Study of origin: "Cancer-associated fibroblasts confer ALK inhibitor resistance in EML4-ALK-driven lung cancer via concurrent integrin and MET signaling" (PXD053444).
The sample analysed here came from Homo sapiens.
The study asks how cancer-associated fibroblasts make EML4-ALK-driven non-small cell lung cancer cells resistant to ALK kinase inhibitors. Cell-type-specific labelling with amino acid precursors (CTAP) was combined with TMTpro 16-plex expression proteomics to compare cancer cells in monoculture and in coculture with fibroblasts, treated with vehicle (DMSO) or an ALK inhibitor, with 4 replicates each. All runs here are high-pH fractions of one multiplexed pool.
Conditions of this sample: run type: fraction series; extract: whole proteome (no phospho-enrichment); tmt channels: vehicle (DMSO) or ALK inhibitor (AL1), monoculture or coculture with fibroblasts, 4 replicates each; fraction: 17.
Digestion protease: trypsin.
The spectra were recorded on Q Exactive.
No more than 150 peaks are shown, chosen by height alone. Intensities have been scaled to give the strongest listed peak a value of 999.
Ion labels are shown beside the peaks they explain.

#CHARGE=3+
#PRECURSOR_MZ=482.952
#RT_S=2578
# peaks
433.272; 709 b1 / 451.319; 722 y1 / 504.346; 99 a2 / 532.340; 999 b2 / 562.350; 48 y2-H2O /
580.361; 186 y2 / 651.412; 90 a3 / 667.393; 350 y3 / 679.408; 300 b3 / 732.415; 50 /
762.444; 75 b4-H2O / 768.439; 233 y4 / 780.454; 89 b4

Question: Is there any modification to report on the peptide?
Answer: Yes - a TMTpro tag on the N-terminus and a TMTpro tag on K7.

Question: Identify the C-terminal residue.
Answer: K, lysine.

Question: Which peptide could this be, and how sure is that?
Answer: [+304.2071]-QVFTSEK[+304.2071] (confident, 99%)

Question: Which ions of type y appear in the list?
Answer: y1, y2, y3 and y4.

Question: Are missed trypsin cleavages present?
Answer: No site was missed.